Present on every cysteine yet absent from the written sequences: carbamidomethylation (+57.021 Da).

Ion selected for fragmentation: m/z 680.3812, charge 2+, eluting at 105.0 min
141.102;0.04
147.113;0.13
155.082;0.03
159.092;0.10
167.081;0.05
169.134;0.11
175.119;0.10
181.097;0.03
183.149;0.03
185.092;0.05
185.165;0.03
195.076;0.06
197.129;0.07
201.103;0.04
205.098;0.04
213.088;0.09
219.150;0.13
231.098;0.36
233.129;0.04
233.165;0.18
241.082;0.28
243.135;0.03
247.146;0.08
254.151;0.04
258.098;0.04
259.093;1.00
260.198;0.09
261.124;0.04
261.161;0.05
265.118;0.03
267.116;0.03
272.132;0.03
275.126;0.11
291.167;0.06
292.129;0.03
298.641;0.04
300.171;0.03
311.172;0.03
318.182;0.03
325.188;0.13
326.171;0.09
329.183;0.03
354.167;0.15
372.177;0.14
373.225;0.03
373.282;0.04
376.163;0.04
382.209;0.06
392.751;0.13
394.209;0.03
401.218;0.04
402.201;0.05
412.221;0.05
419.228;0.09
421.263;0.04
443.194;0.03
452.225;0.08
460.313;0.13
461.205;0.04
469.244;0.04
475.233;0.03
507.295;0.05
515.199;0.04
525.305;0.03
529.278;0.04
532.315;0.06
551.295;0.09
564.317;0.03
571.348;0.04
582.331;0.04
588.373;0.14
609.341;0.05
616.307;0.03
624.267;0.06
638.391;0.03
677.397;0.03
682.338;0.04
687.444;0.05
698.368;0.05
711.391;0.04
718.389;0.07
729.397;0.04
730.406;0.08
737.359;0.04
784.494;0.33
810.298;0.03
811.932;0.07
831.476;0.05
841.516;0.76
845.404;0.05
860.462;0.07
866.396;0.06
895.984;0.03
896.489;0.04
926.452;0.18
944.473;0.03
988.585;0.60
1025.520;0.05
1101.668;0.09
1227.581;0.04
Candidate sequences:
1) EEIFGPVQSILK: almost certain, 99%
Modified residues: none; Formula: C63H102N14O19; Monoisotopic mass: 1358.7446 Da; Matched intensity: 62%; Bonds covered: 10 of 11; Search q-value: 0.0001; Neutral mass: 1358.748 Da; Order taken from the database: none
Fragment assignments: y1 (147.113) | y2 (260.198) | y3 (373.282) | y4 (460.313) | y5 (588.373) | y6 (687.444) | y7 (784.494) | y7^2+ (392.751) | y8 (841.516) | y8^2+ (421.263) | y9 (988.585) | y10 (1101.668) | b2 (259.093) | b3 (372.177) | y5-17 (571.348) | b2-18 (241.082) | b3-18 (354.167) | a2 (231.098) | int GP (155.082) | int PV-28 (169.134) | int PV (197.129) | int FG (205.098) | int IF-28 (233.165) | int EI (243.135) | int GPV (254.151) | int IF (261.161) | int QSI-18 (311.172) | int IFG (318.182) | int PVQ (325.188) | int QSI (329.183) | int GPVQ (382.209) | int FGPV (401.218) | int PVQS (412.221) | int PVQSI (525.305) | int PVQSIL (638.391)
Further peaks fit a co-eluting peptide: MNCM[Oxidation]EYAYQLWLQGSK (3+), giving y3 (291.167) | y4 (419.228) | y6 (718.389) | y7 (831.476)

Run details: This one is from Bombyx mori. The enzyme used for digestion was trypsin. Instrument used: Orbitrap Exploris 480. Fragmentation used: HCD.